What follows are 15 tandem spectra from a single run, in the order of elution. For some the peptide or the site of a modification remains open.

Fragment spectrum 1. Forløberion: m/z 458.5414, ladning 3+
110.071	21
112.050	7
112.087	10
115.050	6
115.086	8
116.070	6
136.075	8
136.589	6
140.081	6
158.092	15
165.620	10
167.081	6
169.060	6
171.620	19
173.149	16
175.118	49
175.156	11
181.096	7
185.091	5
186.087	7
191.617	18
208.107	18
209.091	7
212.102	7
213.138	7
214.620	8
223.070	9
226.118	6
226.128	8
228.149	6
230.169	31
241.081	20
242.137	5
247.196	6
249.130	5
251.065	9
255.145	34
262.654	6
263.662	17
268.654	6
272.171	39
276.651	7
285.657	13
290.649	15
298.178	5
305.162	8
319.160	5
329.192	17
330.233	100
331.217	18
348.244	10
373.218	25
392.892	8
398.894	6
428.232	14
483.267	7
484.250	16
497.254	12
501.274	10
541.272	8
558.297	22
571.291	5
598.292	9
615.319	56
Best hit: (+229.16)-M(+15.99)NS(+79.97)TGGQTPR
Confidence: toss-up, 60%
Close rivals: (+229.16)-M(+15.99)NST(+79.97)GGQTPR - toss-up, 40%
The site of the modification is ambiguous.
Protein's organism: Homo sapiens
Ion assignments under the best match:
| m/z | ion |
|---|---|
| 112.087 | immonium R-NH3 |
| 136.589 | y2²⁺ |
| 158.092 | y1-NH3 |
| 175.118 | y1 |
| 230.169 | cleaved tag |
| 242.137 | y4-H2O²⁺ |
| 255.145 | y2-NH3 |
| 272.171 | y2 |
| 373.218 | y3 |
| 483.267 | y4-H2O |
| 484.250 | y4-NH3 |
| 501.274 | y4 |
| 541.272 | y5-NH3 |
| 558.297 | y5 |
| 598.292 | y6-NH3 |
| 615.319 | y6 |

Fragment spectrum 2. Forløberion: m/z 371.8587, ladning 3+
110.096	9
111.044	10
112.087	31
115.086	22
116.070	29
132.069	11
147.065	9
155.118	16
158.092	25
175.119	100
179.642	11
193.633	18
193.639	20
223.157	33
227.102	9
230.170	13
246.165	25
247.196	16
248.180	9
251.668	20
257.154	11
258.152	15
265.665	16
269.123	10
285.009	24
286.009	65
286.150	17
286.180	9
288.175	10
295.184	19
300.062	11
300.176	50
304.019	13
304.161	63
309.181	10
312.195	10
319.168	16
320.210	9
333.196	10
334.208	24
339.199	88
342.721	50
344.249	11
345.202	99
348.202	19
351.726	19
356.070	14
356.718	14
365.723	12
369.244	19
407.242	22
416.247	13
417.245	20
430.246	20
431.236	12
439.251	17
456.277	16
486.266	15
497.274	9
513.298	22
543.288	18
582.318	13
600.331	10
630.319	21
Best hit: (+229.16)-RSGS(+79.97)LER
Confidence: near certain, 99%
Monoisotopic mass: 1112.5542 Da
Precursor mass error: +0.0 ppm
Bond coverage: 5 of 6
Ion assignments:
| m/z | ion |
|---|---|
| 112.087 | immonium R-NH3 |
| 158.092 | y1-NH3 |
| 175.119 | y1 |
| 193.639 | b1²⁺ |
| 230.170 | cleaved tag |
| 257.154 | b3-NH3²⁺ |
| 265.665 | b3²⁺ |
| 286.150 | y2-H2O |
| 300.176 | b4-H3PO4²⁺ |
| 304.161 | y2 |
| 339.199 | prec-H3PO4³⁺ |
| 356.718 | b5-H3PO4²⁺ |
| 417.245 | y3 |
| 456.277 | b2-NH3 |
| 486.266 | y4-H3PO4 |
| 513.298 | b3-NH3 |
| 543.288 | y5-H3PO4 |
| 630.319 | y6-H3PO4 |

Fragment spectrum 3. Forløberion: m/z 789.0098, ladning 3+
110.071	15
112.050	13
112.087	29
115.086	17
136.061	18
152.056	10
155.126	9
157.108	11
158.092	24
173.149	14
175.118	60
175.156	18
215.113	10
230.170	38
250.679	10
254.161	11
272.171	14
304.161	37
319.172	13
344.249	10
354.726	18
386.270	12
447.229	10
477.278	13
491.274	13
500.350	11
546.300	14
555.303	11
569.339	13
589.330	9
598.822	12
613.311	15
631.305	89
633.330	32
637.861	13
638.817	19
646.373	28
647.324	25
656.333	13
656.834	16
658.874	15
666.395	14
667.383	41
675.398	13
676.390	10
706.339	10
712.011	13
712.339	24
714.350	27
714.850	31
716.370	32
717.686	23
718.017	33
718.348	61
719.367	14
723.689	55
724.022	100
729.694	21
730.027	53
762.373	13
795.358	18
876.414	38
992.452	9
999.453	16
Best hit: (+229.16)-RRPS(+79.97)GSEQS(+79.97)DNESVQSGR
Confidence: very likely, 85%
Close rivals: (+229.16)-RRPSGS(+79.97)EQS(+79.97)DNESVQSGR - long shot, 10%
The site of the modification is ambiguous.
Monoisotopic mass: 2364.0060 Da
Precursor mass error: +0.7 ppm
Bond coverage: 8 of 17
Protein's organism: Homo sapiens
Ion assignments under the best match:
| m/z | ion |
|---|---|
| 112.087 | immonium R-NH3 |
| 157.108 | y1-H2O |
| 158.092 | y1-NH3 |
| 175.118 | y1 |
| 215.113 | y2-NH3 |
| 230.170 | cleaved tag |
| 319.172 | y3 |
| 354.726 | b4-H3PO4²⁺ |
| 386.270 | b1 |
| 447.229 | y4 |
| 491.274 | b7-H3PO4²⁺ |
| 546.300 | y5 |
| 555.303 | b8-H3PO4²⁺ |
| 633.330 | y6 |
| 762.373 | y7 |
| 876.414 | y8 |

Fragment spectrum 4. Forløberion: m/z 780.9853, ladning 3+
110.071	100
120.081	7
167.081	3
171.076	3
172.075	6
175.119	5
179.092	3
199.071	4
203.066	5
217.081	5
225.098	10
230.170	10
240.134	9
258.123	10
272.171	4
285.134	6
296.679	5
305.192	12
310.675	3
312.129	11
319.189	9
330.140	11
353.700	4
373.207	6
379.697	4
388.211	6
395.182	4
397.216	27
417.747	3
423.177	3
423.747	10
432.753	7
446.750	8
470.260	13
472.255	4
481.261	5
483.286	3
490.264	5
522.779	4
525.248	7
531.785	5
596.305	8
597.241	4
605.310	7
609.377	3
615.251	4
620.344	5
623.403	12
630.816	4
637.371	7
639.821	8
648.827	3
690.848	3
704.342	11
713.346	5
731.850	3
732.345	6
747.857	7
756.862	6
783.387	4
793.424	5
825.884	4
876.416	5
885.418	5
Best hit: (+229.16)-RGGHS(+79.97)SVSTESESS(+79.97)SFHSS
Confidence: long shot, 30%
Close rivals: (+229.16)-RGGHS(+79.97)SVSTESESSS(+79.97)FHSS - long shot, 20%; (+229.16)-RGGHSS(+79.97)VSTESESS(+79.97)SFHSS - long shot, 15%; (+229.16)-RGGHSS(+79.97)VSTESESSS(+79.97)FHSS - long shot, 10%
The site of the modification is ambiguous.
Ion assignments under the best match:
| m/z | ion |
|---|---|
| 110.071 | immonium H |
| 120.081 | immonium F |
| 199.071 | int(ES-H2O) |
| 217.081 | int(ES) |
| 225.098 | int(HS) |
| 230.170 | cleaved tag |
| 285.134 | int(FH) |
| 310.675 | b4-NH3²⁺ |
| 312.129 | y3-H2O |
| 319.189 | b4²⁺ |
| 330.140 | y3 |
| 353.700 | b5-H3PO4²⁺ |
| 397.216 | b6-H3PO4²⁺ |
| 446.750 | b7-H3PO4²⁺ |
| 483.286 | b3-NH3 |
| 490.264 | b8-H3PO4²⁺ |
| 605.310 | b10-H3PO4²⁺ |
| 609.377 | a4 |
| 620.344 | b4-NH3 |
| 637.371 | b4 |
| 648.827 | b11-H3PO4²⁺ |
| 713.346 | b12-H3PO4²⁺ |
| 756.862 | b13-H3PO4²⁺ |
| 793.424 | b6-H3PO4 |

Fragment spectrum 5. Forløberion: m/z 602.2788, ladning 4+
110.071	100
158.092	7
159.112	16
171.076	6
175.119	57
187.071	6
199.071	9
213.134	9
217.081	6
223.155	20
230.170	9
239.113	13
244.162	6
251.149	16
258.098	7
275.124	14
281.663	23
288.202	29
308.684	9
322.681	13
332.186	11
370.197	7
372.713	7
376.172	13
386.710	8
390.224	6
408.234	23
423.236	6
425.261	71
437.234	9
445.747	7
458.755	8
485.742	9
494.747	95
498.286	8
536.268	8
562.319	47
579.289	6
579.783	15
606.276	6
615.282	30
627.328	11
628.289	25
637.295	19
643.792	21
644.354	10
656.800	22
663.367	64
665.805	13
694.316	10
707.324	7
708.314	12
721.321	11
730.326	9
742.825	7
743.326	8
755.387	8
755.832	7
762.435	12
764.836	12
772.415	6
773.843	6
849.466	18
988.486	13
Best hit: (+229.16)-REEQTDT(+79.97)SDGESVTHHIR
Confidence: toss-up, 55%
Close rivals: (+229.16)-REEQTDTS(+79.97)DGESVTHHIR - toss-up, 45%
The site of the modification is ambiguous.
Protein's organism: Homo sapiens
Ion assignments under the best match:
| m/z | ion |
|---|---|
| 110.071 | immonium H |
| 158.092 | y1-NH3 |
| 175.119 | y1 |
| 187.071 | int(GE) |
| 199.071 | int(TD-H2O) |
| 213.134 | y3²⁺ |
| 217.081 | int(TD) |
| 223.155 | int(HI-CO) |
| 230.170 | cleaved tag |
| 239.113 | int(TH) |
| 251.149 | int(HI) |
| 275.124 | int(HH) |
| 281.663 | y4²⁺ |
| 288.202 | y2 |
| 322.681 | b3²⁺ |
| 332.186 | y5²⁺ |
| 372.713 | y6-H2O²⁺ |
| 376.172 | int(THH) |
| 386.710 | b4²⁺ |
| 408.234 | y3-NH3 |
| 425.261 | y3 |
| 437.234 | b5²⁺ |
| 485.742 | b6-H2O²⁺ |
| 494.747 | b6²⁺ |
| 498.286 | b2-NH3 |
| 536.268 | b7-H3PO4²⁺ |
| 562.319 | y4 |
| 579.783 | b8-H3PO4²⁺ |
| 627.328 | b3-NH3 |
| 637.295 | b9-H3PO4²⁺ |
| 644.354 | b3 |
| 663.367 | y5 |
| 665.805 | b10-H3PO4²⁺ |
| 730.326 | b11-H3PO4²⁺ |
| 755.387 | b4-NH3 |
| 762.435 | y6 |
| 772.415 | b4 |
| 773.843 | b12-H3PO4²⁺ |
| 849.466 | y7 |
| 988.486 | b6 |

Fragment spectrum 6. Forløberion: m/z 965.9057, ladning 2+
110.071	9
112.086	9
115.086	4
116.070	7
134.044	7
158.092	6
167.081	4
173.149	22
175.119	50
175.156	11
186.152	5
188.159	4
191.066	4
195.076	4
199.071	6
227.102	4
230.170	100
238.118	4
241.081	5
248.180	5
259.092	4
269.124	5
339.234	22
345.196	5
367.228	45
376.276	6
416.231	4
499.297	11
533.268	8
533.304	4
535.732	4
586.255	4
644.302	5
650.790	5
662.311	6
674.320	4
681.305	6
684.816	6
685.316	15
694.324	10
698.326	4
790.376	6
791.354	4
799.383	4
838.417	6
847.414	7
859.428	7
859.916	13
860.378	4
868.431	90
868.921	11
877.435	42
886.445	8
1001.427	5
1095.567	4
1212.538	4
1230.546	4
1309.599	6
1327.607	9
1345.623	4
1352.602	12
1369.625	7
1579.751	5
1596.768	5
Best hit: (+229.16)-HPS(+79.97)WRS(+79.97)EETQER
Confidence: near certain, 99%
Monoisotopic mass: 1929.7975 Da
Precursor mass error: -0.3 ppm
Bond coverage: 5 of 11
Protein's organism: Homo sapiens
Ion assignments:
| m/z | ion |
|---|---|
| 110.071 | immonium H |
| 112.086 | immonium R-NH3 |
| 158.092 | y1-NH3 |
| 175.119 | y1 |
| 230.170 | cleaved tag |
| 339.234 | a1 |
| 367.228 | b1 |
| 533.268 | y4 |
| 533.304 | b3-H3PO4 |
| 644.302 | y5-H2O |
| 650.790 | b8-H3PO4²⁺ |
| 662.311 | y5 |
| 791.354 | y6 |
| 860.378 | y7-H3PO4 |

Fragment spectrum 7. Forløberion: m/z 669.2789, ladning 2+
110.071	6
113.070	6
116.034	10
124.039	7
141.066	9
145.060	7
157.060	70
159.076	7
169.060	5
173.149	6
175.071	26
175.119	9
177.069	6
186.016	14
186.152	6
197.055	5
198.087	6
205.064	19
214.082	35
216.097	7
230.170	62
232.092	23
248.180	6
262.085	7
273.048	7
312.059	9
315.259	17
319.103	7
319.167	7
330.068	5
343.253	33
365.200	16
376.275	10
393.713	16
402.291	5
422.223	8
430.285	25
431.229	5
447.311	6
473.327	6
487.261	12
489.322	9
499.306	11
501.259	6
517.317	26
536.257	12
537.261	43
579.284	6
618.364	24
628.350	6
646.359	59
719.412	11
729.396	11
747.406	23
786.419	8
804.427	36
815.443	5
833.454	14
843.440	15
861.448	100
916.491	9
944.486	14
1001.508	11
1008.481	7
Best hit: (+229.16)-LSSETGGM(+15.99)GSS(+79.97)
Confidence: likely, 65%
Close rivals: (+229.16)-LSSETGGM(+15.99)GS(+79.97)S - long shot, 35%
The site of the modification is ambiguous.
Protein's organism: Homo sapiens
Ion assignments under the best match:
| m/z | ion |
|---|---|
| 141.066 | int(TG-H2O) |
| 145.060 | int(GS) |
| 159.076 | int(TG) |
| 175.071 | y2-H3PO4 |
| 177.069 | int(GM(+15.99)-CO) |
| 186.016 | y1 |
| 198.087 | int(TGG-H2O) |
| 205.064 | int(GM(+15.99)) |
| 216.097 | int(TGG) |
| 230.170 | cleaved tag |
| 232.092 | y3-H3PO4 |
| 262.085 | int(GGM(+15.99)) |
| 273.048 | y2 |
| 312.059 | y3-H2O |
| 315.259 | a1 |
| 319.103 | int(GGM(+15.99)G) |
| 330.068 | y3 |
| 343.253 | b1 |
| 402.291 | a2 |
| 430.285 | b2 |
| 489.322 | a3 |
| 499.306 | b3-H2O |
| 517.317 | b3 |
| 618.364 | a4 |
| 628.350 | b4-H2O |
| 646.359 | b4 |
| 719.412 | a5 |
| 729.396 | b5-H2O |
| 747.406 | b5 |
| 786.419 | b6-H2O |
| 804.427 | b6 |
| 833.454 | a7 |
| 843.440 | b7-H2O |
| 861.448 | b7 |
| 944.486 | b8-CH4SO |
| 1001.508 | b9-CH4SO |
| 1008.481 | b8 |

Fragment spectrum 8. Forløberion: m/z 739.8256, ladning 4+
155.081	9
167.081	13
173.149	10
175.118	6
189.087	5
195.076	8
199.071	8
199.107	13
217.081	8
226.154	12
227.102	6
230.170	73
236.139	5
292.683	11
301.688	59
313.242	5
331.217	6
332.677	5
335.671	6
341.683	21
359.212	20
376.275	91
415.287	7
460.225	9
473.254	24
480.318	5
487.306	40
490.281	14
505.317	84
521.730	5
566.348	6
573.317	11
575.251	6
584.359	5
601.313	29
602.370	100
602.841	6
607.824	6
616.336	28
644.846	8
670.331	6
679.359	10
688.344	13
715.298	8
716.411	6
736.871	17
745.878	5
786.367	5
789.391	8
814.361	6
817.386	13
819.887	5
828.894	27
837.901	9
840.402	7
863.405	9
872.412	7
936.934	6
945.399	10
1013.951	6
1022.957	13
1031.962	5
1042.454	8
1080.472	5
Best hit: (+229.16)-ENQSEGK(+229.16)GS(+79.97)DSDS(+79.97)EGDNPEK(+229.16)
Confidence: likely, 80%
Close rivals: (+229.16)-ENQSEGK(+229.16)GS(+79.97)DS(+79.97)DSEGDNPEK(+229.16) - long shot, 15%; (+229.16)-ENQSEGK(+229.16)GSDS(+79.97)DS(+79.97)EGDNPEK(+229.16) - long shot, 5%
The site of the modification is ambiguous.
Protein's organism: Homo sapiens
Ion assignments under the best match:
| m/z | ion |
|---|---|
| 189.087 | int(SE-CO) |
| 199.071 | int(SE-H2O) |
| 199.107 | int(PE-CO) |
| 217.081 | int(SE) |
| 227.102 | int(PE) |
| 230.170 | cleaved tag |
| 292.683 | y3-H2O²⁺ |
| 301.688 | y3²⁺ |
| 331.217 | a1 |
| 359.212 | b1 |
| 376.275 | y1 |
| 415.287 | int(GK(+229.16)) |
| 473.254 | b2 |
| 487.306 | y2-H2O |
| 505.317 | y2 |
| 573.317 | a3 |
| 584.359 | y3-H2O |
| 601.313 | b3 |
| 602.370 | y3 |
| 607.824 | b7-NH3²⁺ |
| 616.336 | b7²⁺ |
| 644.846 | b8²⁺ |
| 670.331 | b4-H2O |
| 679.359 | b9-H3PO4²⁺ |
| 688.344 | b4 |
| 716.411 | y4 |
| 736.871 | b10-H3PO4²⁺ |
| 789.391 | a5 |
| 817.386 | b5 |
| 837.901 | b12-H3PO4²⁺ |

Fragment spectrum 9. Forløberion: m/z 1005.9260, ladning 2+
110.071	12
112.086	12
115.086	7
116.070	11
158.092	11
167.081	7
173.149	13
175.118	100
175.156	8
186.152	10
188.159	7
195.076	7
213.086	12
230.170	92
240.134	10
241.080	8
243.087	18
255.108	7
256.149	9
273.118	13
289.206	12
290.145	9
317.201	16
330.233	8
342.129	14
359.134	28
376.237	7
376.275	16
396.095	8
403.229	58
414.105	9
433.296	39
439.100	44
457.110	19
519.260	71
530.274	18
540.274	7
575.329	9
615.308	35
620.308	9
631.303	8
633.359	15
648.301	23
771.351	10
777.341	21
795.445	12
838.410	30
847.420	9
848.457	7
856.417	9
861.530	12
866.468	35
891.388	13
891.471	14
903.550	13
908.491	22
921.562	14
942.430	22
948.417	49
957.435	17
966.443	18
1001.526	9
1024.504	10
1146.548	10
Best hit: (+229.16)-SSDEENGPPSS(+79.97)PDLDR
Confidence: very likely, 85%
Close rivals: (+229.16)-SSDEENGPPS(+79.97)SPDLDR - long shot, 15%
The site of the modification is ambiguous.
Monoisotopic mass: 2009.8418 Da
Precursor mass error: -2.2 ppm
Bond coverage: 10 of 15
Protein's organism: Homo sapiens
Ion assignments under the best match:
| m/z | ion |
|---|---|
| 112.086 | immonium R-NH3 |
| 158.092 | y1-NH3 |
| 175.118 | y1 |
| 230.170 | cleaved tag |
| 273.118 | y2-NH3 |
| 289.206 | a1 |
| 290.145 | y2 |
| 317.201 | b1 |
| 376.237 | a2 |
| 403.229 | y3 |
| 519.260 | b3 |
| 615.308 | y5 |
| 620.308 | a4 |
| 648.301 | b4 |
| 777.341 | b5 |
| 891.388 | b6 |
| 948.417 | b7 |

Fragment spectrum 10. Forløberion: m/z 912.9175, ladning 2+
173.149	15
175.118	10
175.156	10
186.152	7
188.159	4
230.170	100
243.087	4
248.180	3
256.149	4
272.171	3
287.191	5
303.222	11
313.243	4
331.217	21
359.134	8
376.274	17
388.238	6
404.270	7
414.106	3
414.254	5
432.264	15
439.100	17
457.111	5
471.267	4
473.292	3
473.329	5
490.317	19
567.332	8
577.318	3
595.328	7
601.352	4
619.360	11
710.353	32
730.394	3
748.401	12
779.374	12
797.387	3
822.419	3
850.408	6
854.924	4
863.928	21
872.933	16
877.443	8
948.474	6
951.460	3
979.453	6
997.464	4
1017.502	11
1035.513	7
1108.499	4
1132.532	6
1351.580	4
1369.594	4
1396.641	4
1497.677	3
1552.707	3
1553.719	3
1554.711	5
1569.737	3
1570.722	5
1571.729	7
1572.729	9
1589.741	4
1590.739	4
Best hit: (+229.16)-TTYDS(+79.97)AEEENK(+229.16)
Confidence: near certain, 99%
Monoisotopic mass: 1823.8232 Da
Precursor mass error: -1.5 ppm
Bond coverage: 10 of 10
Protein's organism: Homo sapiens
Ion assignments:
| m/z | ion |
|---|---|
| 230.170 | cleaved tag |
| 303.222 | a1 |
| 331.217 | b1 |
| 376.274 | y1 |
| 404.270 | a2 |
| 414.254 | b2-H2O |
| 432.264 | b2 |
| 473.292 | y2-NH3 |
| 490.317 | y2 |
| 567.332 | a3 |
| 577.318 | b3-H2O |
| 595.328 | b3 |
| 601.352 | y3-H2O |
| 619.360 | y3 |
| 710.353 | b4 |
| 730.394 | y4-H2O |
| 748.401 | y4 |
| 779.374 | b5-H3PO4 |
| 850.408 | b6-H3PO4 |
| 863.928 | prec-H3PO4²⁺ |
| 877.443 | y5 |
| 948.474 | y6 |
| 979.453 | b7-H3PO4 |
| 1017.502 | y7-H3PO4 |
| 1108.499 | b8-H3PO4 |
| 1132.532 | y8-H3PO4 |
| 1351.580 | b10-H3PO4 |
| 1396.641 | y10-H3PO4 |

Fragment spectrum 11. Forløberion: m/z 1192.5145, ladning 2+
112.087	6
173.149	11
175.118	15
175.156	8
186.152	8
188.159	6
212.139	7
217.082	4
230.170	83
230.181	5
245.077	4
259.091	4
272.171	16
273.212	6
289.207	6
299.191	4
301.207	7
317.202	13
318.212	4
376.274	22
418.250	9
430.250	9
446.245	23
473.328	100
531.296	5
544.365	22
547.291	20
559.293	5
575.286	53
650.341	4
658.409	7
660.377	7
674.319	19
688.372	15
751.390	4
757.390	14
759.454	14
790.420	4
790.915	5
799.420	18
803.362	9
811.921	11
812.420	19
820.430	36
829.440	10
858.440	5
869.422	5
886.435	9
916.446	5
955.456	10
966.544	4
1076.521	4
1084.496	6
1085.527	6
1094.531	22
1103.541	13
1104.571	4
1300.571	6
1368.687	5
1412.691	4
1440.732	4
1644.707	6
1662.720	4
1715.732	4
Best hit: (+229.16)-SEEIS(+79.97)ES(+79.97)ESEETNAPK(+229.16)
Confidence: very likely, 90%
Close rivals: (+229.16)-SEEIS(+79.97)ESES(+79.97)EETNAPK(+229.16) - long shot, 5%
The site of the modification is ambiguous.
Monoisotopic mass: 2383.0123 Da
Precursor mass error: +0.9 ppm
Bond coverage: 10 of 15
Protein's organism: Homo sapiens
Ion assignments under the best match:
| m/z | ion |
|---|---|
| 217.082 | int(ES) |
| 230.170 | cleaved tag |
| 259.091 | int(EE) |
| 289.207 | a1 |
| 317.202 | b1 |
| 376.274 | y1 |
| 418.250 | a2 |
| 446.245 | b2 |
| 473.328 | y2 |
| 544.365 | y3 |
| 547.291 | a3 |
| 575.286 | b3 |
| 658.409 | y4 |
| 660.377 | a4 |
| 688.372 | b4 |
| 757.390 | b5-H3PO4 |
| 759.454 | y5 |
| 886.435 | b6-H3PO4 |
| 1104.571 | y8 |

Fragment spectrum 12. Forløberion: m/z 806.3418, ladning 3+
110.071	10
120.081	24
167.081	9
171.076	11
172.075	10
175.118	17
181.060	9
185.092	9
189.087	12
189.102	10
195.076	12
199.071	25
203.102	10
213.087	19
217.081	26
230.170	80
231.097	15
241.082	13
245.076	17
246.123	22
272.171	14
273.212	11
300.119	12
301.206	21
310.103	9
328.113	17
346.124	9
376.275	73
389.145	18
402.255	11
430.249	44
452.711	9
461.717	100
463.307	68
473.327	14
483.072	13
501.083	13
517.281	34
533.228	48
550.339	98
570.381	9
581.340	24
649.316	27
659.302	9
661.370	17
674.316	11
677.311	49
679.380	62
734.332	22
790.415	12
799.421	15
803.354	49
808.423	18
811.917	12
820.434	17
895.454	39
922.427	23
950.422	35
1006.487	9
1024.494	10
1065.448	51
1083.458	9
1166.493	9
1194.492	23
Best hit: (+229.16)-AESC(+57.02)GS(+79.97)FDETESEESSK(+229.16)
Confidence: near certain, 99%
Monoisotopic mass: 2416.0031 Da
Precursor mass error: +0.2 ppm
Bond coverage: 12 of 16
Protein's organism: Homo sapiens
Ion assignments:
| m/z | ion |
|---|---|
| 120.081 | immonium F |
| 189.087 | int(ES-CO) |
| 199.071 | int(ES-H2O) |
| 203.102 | int(ET-CO) |
| 213.087 | int(ET-H2O) |
| 217.081 | int(ES) |
| 230.170 | cleaved tag |
| 231.097 | int(ET) |
| 245.076 | int(DE) |
| 273.212 | a1 |
| 301.206 | b1 |
| 328.113 | int(DET-H2O) |
| 346.124 | int(DET) |
| 376.275 | y1 |
| 402.255 | a2 |
| 430.249 | b2 |
| 463.307 | y2 |
| 517.281 | b3 |
| 550.339 | y3 |
| 649.316 | a4 |
| 659.302 | b4-H2O |
| 661.370 | y4-H2O |
| 677.311 | b4 |
| 679.380 | y4 |
| 734.332 | b5 |
| 790.415 | y5-H2O |
| 803.354 | b6-H3PO4 |
| 808.423 | y5 |
| 895.454 | y6 |
| 950.422 | b7-H3PO4 |
| 1006.487 | y7-H2O |
| 1024.494 | y7 |
| 1065.448 | b8-H3PO4 |
| 1194.492 | b9-H3PO4 |

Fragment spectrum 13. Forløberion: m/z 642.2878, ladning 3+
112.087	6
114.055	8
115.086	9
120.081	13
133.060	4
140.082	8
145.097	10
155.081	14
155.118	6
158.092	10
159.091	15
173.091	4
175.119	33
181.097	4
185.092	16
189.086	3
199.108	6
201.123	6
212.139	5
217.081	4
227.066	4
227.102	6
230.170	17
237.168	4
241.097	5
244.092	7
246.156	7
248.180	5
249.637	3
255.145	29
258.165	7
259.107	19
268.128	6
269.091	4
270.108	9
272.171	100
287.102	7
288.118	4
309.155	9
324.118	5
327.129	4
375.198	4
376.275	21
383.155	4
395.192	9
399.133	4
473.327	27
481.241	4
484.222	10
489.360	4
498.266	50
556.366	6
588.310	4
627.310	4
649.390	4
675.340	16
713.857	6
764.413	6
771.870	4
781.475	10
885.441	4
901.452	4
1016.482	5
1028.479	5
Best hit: (+42.01)-AATDLERFS(+79.97)NAEPEPR
Confidence: near certain, 98%
Monoisotopic mass: 1923.8364 Da
Precursor mass error: +2.7 ppm
Bond coverage: 6 of 15
Protein's organism: Homo sapiens
Ion assignments:
| m/z | ion |
|---|---|
| 112.087 | immonium R-NH3 |
| 114.055 | b1 |
| 120.081 | immonium F |
| 145.097 | int(AT-CO) |
| 155.081 | int(AT-H2O) |
| 158.092 | y1-NH3 |
| 173.091 | int(AT) |
| 175.119 | y1 |
| 185.092 | b2 |
| 189.086 | int(TD-CO) |
| 199.108 | int(EP-CO) |
| 217.081 | int(TD) |
| 227.102 | int(EP) |
| 249.637 | y4²⁺ |
| 255.145 | y2-NH3 |
| 268.128 | b3-H2O |
| 270.108 | int(ATD-H2O) |
| 272.171 | y2 |
| 288.118 | int(ATD) |
| 383.155 | b4-H2O |
| 481.241 | y4-NH3 |
| 498.266 | y4 |
| 627.310 | y5 |
| 713.857 | y12-H3PO4²⁺ |
| 1028.479 | y9-H3PO4 |

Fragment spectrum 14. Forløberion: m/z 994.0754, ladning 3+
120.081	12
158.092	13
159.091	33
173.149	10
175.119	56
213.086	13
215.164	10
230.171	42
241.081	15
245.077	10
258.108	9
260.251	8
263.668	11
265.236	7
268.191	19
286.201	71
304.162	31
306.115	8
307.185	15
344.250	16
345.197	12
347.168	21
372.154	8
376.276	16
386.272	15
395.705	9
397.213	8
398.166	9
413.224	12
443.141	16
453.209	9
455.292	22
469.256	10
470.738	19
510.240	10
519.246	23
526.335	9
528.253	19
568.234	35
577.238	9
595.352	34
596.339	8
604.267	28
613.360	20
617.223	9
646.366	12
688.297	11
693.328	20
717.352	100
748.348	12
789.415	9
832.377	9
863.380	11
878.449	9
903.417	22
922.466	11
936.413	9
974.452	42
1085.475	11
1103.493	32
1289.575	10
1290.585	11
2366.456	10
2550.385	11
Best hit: (+229.16)-RS(+79.97)ASPDDDLGSS(+79.97)NWEAADLGNEER
Confidence: toss-up, 50%
Close rivals: (+229.16)-RS(+79.97)ASPDDDLGS(+79.97)SNWEAADLGNEER - toss-up, 40%; (+229.16)-RS(+79.97)AS(+79.97)PDDDLGSSNWEAADLGNEER - long shot, 5%
The site of the modification is ambiguous.
Protein's organism: Homo sapiens
Ion assignments under the best match:
| m/z | ion |
|---|---|
| 158.092 | y1-NH3 |
| 159.091 | immonium W |
| 175.119 | y1 |
| 213.086 | int(PD) |
| 230.171 | cleaved tag |
| 258.108 | int(AAD) |
| 263.668 | b3-H3PO4²⁺ |
| 304.162 | y2 |
| 307.185 | b4-H3PO4²⁺ |
| 347.168 | b4-H2O²⁺ |
| 386.272 | b1 |
| 413.224 | b6-H3PO4²⁺ |
| 443.141 | int(PDDD) |
| 453.209 | b6-H2O²⁺ |
| 455.292 | b2-H3PO4 |
| 470.738 | b7-H3PO4²⁺ |
| 526.335 | b3-H3PO4 |
| 528.253 | b8-H3PO4²⁺ |
| 568.234 | b8-H2O²⁺ |
| 577.238 | b8²⁺ |
| 604.267 | y5 |
| 613.360 | b4-H3PO4 |
| 693.328 | b4-H2O |
| 717.352 | y6 |
| 832.377 | y7 |
| 903.417 | y8 |
| 974.452 | y9 |
| 1085.475 | y10-H2O |
| 1103.493 | y10 |
| 1289.575 | y11 |
| 1290.585 | y11+i |

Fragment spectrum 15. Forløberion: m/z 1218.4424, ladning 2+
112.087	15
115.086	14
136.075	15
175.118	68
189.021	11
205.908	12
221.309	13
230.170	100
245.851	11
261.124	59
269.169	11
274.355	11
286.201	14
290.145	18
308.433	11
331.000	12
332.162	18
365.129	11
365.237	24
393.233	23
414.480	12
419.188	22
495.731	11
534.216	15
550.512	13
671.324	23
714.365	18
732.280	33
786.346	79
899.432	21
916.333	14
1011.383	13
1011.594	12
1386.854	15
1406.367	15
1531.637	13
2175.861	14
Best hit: (+229.16)-YYDDIYFDS(+79.97)DS(+79.97)EDEDR
Confidence: toss-up, 55%
Close rivals: (+229.16)-YYDDIY(+79.97)FDSDS(+79.97)EDEDR - toss-up, 40%
The site of the modification is ambiguous.
Protein's organism: Homo sapiens
Ion assignments under the best match:
| m/z | ion |
|---|---|
| 112.087 | immonium R-NH3 |
| 136.075 | immonium Y |
| 175.118 | y1 |
| 230.170 | cleaved tag |
| 290.145 | y2 |
| 365.237 | a1 |
| 393.233 | b1 |
| 419.188 | y3 |
| 534.216 | y4 |
| 671.324 | b3 |
| 732.280 | y6-H3PO4 |
| 786.346 | b4 |
| 899.432 | b5 |

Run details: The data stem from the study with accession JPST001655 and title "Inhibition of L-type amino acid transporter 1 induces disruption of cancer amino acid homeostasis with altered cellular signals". The sample material stems from Homo sapiens. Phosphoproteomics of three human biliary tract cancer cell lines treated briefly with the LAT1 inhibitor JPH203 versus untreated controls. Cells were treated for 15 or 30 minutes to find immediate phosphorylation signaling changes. Cleaved with trypsin. Instrument used: Q Exactive.